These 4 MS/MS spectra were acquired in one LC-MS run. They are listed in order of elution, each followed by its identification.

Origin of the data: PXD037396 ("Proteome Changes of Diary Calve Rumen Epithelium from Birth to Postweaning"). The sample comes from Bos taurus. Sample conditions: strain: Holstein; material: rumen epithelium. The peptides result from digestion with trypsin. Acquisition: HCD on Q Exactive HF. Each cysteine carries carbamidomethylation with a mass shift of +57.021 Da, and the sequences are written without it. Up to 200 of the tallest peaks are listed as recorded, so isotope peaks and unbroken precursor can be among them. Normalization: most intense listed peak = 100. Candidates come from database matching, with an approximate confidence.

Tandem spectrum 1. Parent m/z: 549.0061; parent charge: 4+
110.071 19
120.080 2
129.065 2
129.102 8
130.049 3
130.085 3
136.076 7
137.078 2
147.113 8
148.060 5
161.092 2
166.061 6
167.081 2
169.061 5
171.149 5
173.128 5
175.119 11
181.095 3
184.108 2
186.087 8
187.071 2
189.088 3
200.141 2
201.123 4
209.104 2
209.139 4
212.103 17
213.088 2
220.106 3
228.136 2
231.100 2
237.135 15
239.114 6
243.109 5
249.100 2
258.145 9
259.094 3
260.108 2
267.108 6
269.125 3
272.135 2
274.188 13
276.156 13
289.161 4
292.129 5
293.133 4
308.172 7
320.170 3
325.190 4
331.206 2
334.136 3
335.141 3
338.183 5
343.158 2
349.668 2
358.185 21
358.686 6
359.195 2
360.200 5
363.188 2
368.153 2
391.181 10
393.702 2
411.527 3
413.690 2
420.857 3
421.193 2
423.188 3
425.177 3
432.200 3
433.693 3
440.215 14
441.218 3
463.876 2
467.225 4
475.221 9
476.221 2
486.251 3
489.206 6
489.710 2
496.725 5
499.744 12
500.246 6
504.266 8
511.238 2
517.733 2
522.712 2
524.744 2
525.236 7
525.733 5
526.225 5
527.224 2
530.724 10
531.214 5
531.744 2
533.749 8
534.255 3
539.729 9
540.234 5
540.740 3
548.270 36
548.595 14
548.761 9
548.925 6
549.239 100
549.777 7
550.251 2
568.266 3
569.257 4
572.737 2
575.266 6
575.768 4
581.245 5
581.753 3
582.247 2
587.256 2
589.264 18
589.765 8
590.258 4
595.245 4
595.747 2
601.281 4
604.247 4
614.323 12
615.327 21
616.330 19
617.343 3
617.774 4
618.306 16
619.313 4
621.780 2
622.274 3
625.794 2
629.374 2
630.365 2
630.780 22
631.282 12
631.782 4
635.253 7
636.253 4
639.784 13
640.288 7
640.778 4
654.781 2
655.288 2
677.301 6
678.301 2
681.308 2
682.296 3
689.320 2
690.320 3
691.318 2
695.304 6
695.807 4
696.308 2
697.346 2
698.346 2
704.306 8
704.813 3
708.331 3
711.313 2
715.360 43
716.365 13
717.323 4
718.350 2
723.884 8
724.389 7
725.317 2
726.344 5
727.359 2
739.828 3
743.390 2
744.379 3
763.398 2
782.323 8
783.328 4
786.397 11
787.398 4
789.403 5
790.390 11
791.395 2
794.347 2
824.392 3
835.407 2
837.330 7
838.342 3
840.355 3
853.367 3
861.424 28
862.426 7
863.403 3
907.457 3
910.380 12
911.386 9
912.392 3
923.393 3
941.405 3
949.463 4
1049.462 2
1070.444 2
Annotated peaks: 715.360 (y6+); 630.780 (b12-H2O++); 358.185 (y6++); 110.071 (imm(H)); 589.264 (b11++); 618.306 (y5+); 440.215 (int PNID); 276.156 (y2+); 716.365 (y6+ iso1); 639.784 (b12++); 499.744 (y9-H2O++); 631.282 (b12-H2O++ iso1); 786.397 (y7+); 391.181 (y3+); 258.145 (y2-H2O+); 589.765 (b11++ iso1); 504.266 (y4+); 704.306 (b13++); 147.113 (y1+); 129.102 (y1-H2O+); 640.288 (b12++ iso1); 525.236 (b10++); 358.686 (y6++ iso1); 695.304 (b13-H2O++); 500.246 (y9-H2O++ iso1); 338.183 (b3+); 496.725 (b9++); 525.733 (b10++ iso1); 173.128 (a2+); 726.344 (b7+); 569.257 (int PNIDE); 695.807 (b13-H2O++ iso1); 619.313 (y5+ iso1); 467.225 (b4+); 201.123 (b2+); 787.398 (y7+ iso1); 631.782 (b12-H2O++ iso2); 601.281 (y11++); 432.200 (b8++); 704.813 (b13++ iso1); 441.218 (int PNID iso1); 425.177 (int SAHE); 130.085 (y1-NH3+); 320.170 (b3-H2O+); 739.828 (b14++); 568.266 (b5+); 486.251 (y4-H2O+); 708.331 (b7-H2O+); 863.403 (b8+); 698.346 (a7+); 343.158 (int NID); 697.346 (y6-H2O+); 368.153 (int THE); 349.668 (y6-NH3++); 835.407 (a8+); 1049.462 (b10+); 696.308 (b13-H2O++ iso2); 393.702 (y7++)
Suggested sequence: VTHETSAHEGQTEAPNIDEK, 0.99
Calculated mass: 2191.9982 Da

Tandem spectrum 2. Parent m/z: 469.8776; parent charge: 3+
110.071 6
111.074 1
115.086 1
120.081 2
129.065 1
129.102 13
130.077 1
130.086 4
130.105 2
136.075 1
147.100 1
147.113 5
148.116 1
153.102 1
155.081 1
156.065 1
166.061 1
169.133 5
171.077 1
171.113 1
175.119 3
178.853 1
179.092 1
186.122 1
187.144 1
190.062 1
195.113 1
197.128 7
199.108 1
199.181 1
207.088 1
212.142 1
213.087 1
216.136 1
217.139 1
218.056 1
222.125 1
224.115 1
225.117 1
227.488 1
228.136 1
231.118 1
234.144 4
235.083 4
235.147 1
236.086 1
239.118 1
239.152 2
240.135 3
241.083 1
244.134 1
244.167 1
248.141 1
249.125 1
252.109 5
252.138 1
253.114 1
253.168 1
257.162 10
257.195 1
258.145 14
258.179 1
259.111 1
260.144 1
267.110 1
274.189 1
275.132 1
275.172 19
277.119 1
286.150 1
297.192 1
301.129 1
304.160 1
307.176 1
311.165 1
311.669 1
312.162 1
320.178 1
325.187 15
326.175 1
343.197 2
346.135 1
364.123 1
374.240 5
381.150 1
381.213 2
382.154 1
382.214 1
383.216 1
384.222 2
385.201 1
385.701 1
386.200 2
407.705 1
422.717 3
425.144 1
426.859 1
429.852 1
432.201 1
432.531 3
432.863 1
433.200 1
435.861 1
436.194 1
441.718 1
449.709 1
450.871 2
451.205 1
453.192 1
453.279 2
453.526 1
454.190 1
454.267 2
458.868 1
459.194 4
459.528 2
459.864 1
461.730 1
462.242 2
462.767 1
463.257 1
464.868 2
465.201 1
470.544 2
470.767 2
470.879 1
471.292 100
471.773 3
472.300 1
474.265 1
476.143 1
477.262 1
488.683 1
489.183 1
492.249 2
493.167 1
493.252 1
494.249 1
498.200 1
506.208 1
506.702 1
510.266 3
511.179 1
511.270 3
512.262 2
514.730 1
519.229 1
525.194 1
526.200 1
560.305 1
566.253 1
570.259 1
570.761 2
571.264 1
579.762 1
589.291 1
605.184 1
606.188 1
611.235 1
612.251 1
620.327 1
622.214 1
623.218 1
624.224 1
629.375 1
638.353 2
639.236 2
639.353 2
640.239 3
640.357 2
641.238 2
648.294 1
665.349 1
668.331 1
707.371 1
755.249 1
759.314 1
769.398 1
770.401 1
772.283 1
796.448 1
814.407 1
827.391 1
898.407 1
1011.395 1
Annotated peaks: 129.102 (y1-H2O+); 110.071 (imm(H)); 147.113 (y1+); 252.109 (b2+); 235.083 (b2-NH3+); 130.086 (y1-NH3+); 234.144 (y2+); 638.353 (y5+); 120.081 (imm(F)); 639.236 (b5+); 381.213 (y3+); 492.249 (y4-H2O+); 130.105 (y1-H2O+ iso1); 639.353 (y5+ iso1); 622.214 (b5-NH3+); 253.114 (b2+ iso1); 381.150 (b3+); 216.136 (y2-H2O+); 236.086 (b2-NH3+ iso1); 385.201 (y6++); 235.147 (y2+ iso1); 385.701 (y6++ iso1); 224.115 (a2+); 493.167 (b4-NH3+); 364.123 (b3-NH3+); 493.252 (y4-H2O+ iso1); 525.194 (int HEEE); 382.154 (b3+ iso1); 148.116 (y1+ iso1); 311.165 (y5-NH3++); 769.398 (y6+); 311.669 (y5-NH3++ iso1); 770.401 (y6+ iso1); 111.074 (imm(H) iso1)
Suggested sequence: NHEEEMKEFSK, 0.99
Calculated mass: 1406.6136 Da

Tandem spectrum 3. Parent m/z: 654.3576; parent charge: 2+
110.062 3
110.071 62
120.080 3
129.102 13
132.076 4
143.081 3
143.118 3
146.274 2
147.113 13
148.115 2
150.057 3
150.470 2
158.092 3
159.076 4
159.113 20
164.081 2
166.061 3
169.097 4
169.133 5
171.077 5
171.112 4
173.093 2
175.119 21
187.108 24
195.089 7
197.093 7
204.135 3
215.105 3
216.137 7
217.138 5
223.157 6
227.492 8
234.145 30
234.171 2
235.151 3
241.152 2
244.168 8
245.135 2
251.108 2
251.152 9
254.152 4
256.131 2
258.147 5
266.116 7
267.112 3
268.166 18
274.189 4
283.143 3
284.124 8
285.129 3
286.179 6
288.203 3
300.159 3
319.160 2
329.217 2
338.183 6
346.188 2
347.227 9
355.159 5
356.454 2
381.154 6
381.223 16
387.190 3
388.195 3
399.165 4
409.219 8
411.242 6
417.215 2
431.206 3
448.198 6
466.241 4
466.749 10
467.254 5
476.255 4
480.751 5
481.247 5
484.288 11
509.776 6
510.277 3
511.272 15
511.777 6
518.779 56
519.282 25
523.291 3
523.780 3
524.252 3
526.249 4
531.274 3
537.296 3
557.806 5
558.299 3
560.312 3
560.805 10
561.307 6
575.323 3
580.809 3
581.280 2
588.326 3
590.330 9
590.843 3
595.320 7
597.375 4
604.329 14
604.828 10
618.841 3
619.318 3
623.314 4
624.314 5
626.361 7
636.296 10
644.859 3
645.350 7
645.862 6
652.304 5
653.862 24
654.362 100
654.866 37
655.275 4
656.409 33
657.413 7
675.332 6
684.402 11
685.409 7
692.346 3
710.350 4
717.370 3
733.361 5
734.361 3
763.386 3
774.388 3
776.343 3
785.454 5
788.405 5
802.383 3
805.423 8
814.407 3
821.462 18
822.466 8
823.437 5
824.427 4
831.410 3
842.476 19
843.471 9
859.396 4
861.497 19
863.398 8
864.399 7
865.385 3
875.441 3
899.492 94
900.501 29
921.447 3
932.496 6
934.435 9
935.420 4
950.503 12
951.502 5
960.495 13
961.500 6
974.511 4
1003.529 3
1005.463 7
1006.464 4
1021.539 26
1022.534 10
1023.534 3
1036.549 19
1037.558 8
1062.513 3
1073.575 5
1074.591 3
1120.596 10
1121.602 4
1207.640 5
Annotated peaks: 899.492 (y9+); 110.071 (imm(H)); 518.779 (y10++); 656.409 (y6+); 900.501 (y9+ iso1); 519.282 (y10++ iso1); 175.119 (y1+); 842.476 (y8+); 1036.549 (y10+); 381.223 (a4+); 284.124 (int GEP); 1037.558 (y10+ iso1); 409.219 (b4+); 244.168 (a3+); 657.413 (y6+ iso1); 645.350 (prec-H2O++); 266.116 (int GEP-H2O); 338.183 (int SLH); 381.154 (int HGGE); 509.776 (y10-H2O++); 355.159 (int GEPA); 652.304 (b7+); 785.454 (y7+); 624.314 (a7+); 274.189 (y2+); 254.152 (b3-H2O+); 159.076 (b2+); 466.241 (b5+); 921.447 (b10+); 510.277 (y10-H2O++ iso1); 558.299 (b12-H2O++); 802.383 (b9-H2O+); 285.129 (int GEP iso1); 618.841 (y12++); 158.092 (y1-NH3+); 575.323 (y11++)
Suggested sequence: ASLHGGEPATIVR, 0.99
Calculated mass: 1306.6993 Da
Probable second peptide in the scan: VSVAEHSLHLSK (2+, m/z 653.86): 147.113 (y1+); 187.108 (b2+); 234.145 (y2+); 347.227 (y3+); 484.288 (y4+); 597.375 (y5+); 623.314 (b6+); 684.402 (y6+); 710.350 (b7+); 821.462 (y7+); 950.503 (y8+); 960.495 (b9+); 1021.539 (y9+); 1073.575 (b10+); 1207.640 (y11+)

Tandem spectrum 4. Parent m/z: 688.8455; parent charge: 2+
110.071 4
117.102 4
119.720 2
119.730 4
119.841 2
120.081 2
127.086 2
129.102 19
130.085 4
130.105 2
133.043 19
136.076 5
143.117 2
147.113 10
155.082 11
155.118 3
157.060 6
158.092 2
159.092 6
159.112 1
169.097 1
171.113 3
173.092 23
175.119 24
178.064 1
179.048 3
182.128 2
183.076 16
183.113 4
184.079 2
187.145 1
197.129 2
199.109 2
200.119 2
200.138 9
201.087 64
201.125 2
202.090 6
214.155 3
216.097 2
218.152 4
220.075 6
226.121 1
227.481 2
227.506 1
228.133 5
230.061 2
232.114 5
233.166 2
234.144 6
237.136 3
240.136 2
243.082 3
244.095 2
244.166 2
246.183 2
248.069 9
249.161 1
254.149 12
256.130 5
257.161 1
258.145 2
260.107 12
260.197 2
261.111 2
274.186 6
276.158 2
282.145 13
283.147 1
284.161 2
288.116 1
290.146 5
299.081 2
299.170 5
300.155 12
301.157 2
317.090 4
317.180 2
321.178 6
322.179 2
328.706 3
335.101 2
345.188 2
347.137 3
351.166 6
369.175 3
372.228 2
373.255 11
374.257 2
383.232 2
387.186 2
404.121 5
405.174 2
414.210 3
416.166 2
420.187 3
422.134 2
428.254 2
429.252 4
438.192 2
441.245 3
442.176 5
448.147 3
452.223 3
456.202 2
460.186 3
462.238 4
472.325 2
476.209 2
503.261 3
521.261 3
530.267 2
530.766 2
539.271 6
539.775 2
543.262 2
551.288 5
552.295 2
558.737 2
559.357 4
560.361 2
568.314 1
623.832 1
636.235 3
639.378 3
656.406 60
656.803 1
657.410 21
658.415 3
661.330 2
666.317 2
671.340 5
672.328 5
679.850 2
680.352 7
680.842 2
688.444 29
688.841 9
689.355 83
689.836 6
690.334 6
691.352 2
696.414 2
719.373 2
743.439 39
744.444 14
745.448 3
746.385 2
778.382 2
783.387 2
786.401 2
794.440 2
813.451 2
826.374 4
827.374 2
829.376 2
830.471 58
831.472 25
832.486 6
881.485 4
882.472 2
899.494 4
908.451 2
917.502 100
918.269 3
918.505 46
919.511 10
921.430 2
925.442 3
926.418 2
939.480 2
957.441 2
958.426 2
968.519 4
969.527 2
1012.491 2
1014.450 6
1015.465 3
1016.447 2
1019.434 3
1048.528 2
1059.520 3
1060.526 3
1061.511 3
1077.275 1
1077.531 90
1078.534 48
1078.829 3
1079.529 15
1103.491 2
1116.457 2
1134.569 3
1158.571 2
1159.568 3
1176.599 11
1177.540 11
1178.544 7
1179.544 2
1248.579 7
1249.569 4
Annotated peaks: 917.502 (y9+); 1077.531 (y10+); 201.087 (b2+); 656.406 (y6+); 830.471 (y8+); 1078.534 (y10+ iso1); 918.505 (y9+ iso1); 743.439 (y7+); 831.472 (y8+ iso1); 175.119 (y1+); 173.092 (a2+); 657.410 (y6+ iso1); 133.043 (imm(C(cam))); 183.076 (b2-H2O+); 1079.529 (y10+ iso2); 744.444 (y7+ iso1); 282.145 (b3-H2O+); 260.107 (int VC); 300.155 (b3+); 1176.599 (y11+); 373.255 (y3+); 919.511 (y9+ iso2); 688.841 (prec++); 248.069 (int CS); 202.090 (b2+ iso1); 220.075 (int CS-CO); 274.186 (y2+); 539.271 (y10++); 442.176 (b4-H2O+); 317.090 (int CSS-H2O); 899.494 (y9-H2O+); 559.357 (y5+); 328.706 (y6++); 1060.526 (y10-H2O+ iso1); 1059.520 (y10-H2O+); 460.186 (b4+); 658.415 (y6+ iso2); 639.378 (y6-NH3+); 745.448 (y7+ iso2); 171.113 (int AV); 1159.568 (y11-NH3+); 347.137 (int VCS); 530.267 (y10-H2O++); 230.061 (int CS-H2O); 143.117 (int AV-CO); 374.257 (y3+ iso1); 422.134 (int CSSS); 284.161 (int PSV); 539.775 (y10++ iso1); 560.361 (y5+ iso1); 813.451 (y8-NH3+); 158.092 (y1-NH3+); 472.325 (y4+); 335.101 (int CSS); 530.766 (y10-H2O++ iso1); 1103.491 (b11+); 301.157 (b3+ iso1); 372.228 (y7++); 184.079 (b2-H2O+ iso1); 261.111 (int VC iso1); 283.147 (b3-H2O+ iso1); 257.161 (y2-NH3+)
Suggested sequence: EAVCSSSPSVVVR, 0.99
Calculated mass: 1375.6766 Da